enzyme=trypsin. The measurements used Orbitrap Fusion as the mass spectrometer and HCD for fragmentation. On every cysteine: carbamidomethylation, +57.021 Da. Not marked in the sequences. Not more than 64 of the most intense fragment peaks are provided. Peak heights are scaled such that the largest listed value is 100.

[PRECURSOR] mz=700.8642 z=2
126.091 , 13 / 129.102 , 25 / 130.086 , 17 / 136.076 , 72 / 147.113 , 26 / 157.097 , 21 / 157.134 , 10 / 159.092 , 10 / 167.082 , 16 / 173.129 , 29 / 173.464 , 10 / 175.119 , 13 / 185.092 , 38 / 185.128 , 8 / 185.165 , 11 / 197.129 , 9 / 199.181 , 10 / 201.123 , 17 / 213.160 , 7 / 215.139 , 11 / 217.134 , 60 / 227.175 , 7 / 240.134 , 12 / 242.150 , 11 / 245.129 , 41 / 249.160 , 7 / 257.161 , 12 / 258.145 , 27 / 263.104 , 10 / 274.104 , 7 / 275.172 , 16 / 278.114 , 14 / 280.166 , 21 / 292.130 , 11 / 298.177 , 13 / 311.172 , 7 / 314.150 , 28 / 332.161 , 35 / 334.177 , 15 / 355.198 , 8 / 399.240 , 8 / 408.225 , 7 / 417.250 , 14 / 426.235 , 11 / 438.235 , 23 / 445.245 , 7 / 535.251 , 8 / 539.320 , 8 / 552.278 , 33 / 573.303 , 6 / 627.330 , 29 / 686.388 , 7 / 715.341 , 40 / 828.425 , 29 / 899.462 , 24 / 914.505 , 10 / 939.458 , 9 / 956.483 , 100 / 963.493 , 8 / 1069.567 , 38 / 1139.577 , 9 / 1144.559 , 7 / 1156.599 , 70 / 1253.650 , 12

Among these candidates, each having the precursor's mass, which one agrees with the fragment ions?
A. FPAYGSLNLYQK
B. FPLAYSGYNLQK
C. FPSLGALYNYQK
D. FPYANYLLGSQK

C. Matched fragment ions of the b and y series: 8 for A, 6 for B, 18 for C and 6 for D.

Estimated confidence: almost certain, 99%
Ions assigned: 129.102 y1-H2O, 130.086 y1-NH3, 136.076 imm(Y), 147.113 y1, 157.097 internal PS-CO, 157.134 internal AL-CO, 167.082 internal PS-H2O, 173.129 internal SL-CO, 185.092 internal PS, 185.128 internal AL, 201.123 internal SL, 217.134 a2, 242.150 internal LGA, 245.129 b2, 257.161 y2-H2O, 258.145 y2-NH3, 275.172 y2, 278.114 internal YN, 280.166 internal PSL-H2O, 292.130 internal YQ, 298.177 internal PSL, 314.150 b3-H2O, 332.161 b3, 355.198 internal PSLG, 417.250 a4, 426.235 internal PSLGA, 438.235 y3, 445.245 b4, 535.251 y4-NH3, 539.320 internal PSLGAL, 552.278 y4, 573.303 b6, 627.330 y11^2, 686.388 b7, 715.341 y5, 828.425 y6, 899.462 y7, 939.458 y8-NH3, 956.483 y8, 963.493 b9, 1069.567 y9, 1139.577 y10-NH3, 1156.599 y10, 1253.650 y11